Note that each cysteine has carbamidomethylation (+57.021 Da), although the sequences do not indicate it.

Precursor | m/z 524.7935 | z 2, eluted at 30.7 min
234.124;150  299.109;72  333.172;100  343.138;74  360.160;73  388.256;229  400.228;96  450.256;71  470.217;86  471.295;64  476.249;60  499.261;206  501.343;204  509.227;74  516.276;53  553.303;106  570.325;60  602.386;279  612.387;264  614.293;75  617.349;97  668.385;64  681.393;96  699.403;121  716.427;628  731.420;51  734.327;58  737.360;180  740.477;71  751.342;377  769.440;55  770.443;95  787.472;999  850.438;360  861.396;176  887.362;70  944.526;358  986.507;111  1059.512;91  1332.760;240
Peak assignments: 388.26 [y4], 501.34 [y5 +I], 602.39 [y6 +T], 716.43 [y7 +N], 787.47 [y8 +A], 699.40 [y7-NH3], 770.44 [y8-NH3], 234.12 [a2], 516.28 [parent-NH3(2+)]
Rank 1: NFANTIGIAK, secure
Mass error: +1.1 ppm | Explained intensity: 41% | Bond coverage: 5 of 9 | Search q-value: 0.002 | Observed mass: 1047.572 Da

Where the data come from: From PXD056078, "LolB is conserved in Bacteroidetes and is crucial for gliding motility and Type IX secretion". The sample originates from Flavobacterium johnsoniae. The digesting enzyme was trypsin. Acquisition instrument: timsTOF Pro.